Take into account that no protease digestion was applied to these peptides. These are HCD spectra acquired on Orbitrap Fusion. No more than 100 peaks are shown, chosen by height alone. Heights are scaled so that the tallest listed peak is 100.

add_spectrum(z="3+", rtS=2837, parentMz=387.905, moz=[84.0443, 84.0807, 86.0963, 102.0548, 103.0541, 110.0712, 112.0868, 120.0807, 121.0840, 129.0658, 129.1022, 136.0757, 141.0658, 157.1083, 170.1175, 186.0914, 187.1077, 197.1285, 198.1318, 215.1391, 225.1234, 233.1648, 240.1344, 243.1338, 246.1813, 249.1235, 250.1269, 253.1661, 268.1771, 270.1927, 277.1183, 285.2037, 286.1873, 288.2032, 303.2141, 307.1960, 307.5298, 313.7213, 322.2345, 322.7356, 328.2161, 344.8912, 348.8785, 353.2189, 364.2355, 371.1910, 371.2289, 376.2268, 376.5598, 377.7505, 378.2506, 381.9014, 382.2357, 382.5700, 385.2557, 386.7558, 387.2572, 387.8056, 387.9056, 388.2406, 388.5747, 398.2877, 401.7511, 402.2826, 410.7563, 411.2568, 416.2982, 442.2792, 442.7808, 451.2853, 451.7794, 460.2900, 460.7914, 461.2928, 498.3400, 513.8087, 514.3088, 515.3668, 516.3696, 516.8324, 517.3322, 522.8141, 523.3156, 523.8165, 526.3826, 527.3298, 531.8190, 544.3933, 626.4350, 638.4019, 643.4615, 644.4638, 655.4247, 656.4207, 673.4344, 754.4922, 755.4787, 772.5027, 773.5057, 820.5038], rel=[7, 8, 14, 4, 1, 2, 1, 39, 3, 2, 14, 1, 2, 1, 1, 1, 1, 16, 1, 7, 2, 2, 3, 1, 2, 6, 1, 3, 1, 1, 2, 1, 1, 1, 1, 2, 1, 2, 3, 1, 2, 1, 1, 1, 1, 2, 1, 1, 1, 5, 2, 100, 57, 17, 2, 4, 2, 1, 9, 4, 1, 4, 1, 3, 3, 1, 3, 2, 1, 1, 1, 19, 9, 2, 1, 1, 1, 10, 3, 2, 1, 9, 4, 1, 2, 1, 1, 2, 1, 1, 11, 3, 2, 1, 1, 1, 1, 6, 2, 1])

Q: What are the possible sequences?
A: ELFEKLRKV
Confidence: very high

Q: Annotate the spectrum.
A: 84.0443 (E-H2O immonium), 84.0807 (K-NH3 immonium), 86.0963 (L/I immonium), 102.0548 (a1), 112.0868 (R-NH3 immonium), 120.0807 (F immonium), 121.0840 (F immonium 13C), 215.1391 (a2), 225.1234 (b2-H2O), 243.1338 (b2), 246.1813 (y2), 249.1235 (int. FE-CO), 250.1269 (int. FE-CO 13C), 270.1927 (int. LR), 277.1183 (int. FE), 285.2037 (int. RK), 307.1960 (y7^3), 307.5298 (y7^3 13C), 313.7213 (y5-NH3^2), 322.2345 (y5^2), 322.7356 (y5^2 13C), 344.8912 (y8^3), 353.2189 (int. EKL-H2O), 371.2289 (int. EKL), 377.7505 (y6-H2O^2), 378.2506 (y6-H2O^2 13C), 381.9014 (precursor-H2O^3), 382.2357 (precursor-H2O^3 13C), 382.5700 (precursor-H2O^3 13C2), 385.2557 (y3-NH3), 387.9056 (precursor^3), 388.2406 (precursor^3 13C), 388.5747 (precursor^3 13C2), 398.2877 (int. KLR), 402.2826 (y3), 451.2853 (y7-H2O^2), 451.7794 (y7-NH3^2), 460.2900 (y7^2), 460.7914 (y7^2 13C), 461.2928 (y7^2 13C2), 498.3400 (y4-NH3), 513.8087 (b8-H2O^2), 514.3088 (b8-H2O^2 13C), 515.3668 (y4), 516.3696 (y4 13C), 516.8324 (y8^2), 517.3322 (y8^2 13C), 522.8141 (b8^2), 523.3156 (b8^2 13C), 523.8165 (b8^2 13C2), 526.3826 (int. KLRK), 527.3298 (int. EKLR), 626.4350 (y5-NH3), 643.4615 (y5), 644.4638 (y5 13C), 754.4922 (y6-H2O), 755.4787 (y6-NH3), 772.5027 (y6), 773.5057 (y6 13C)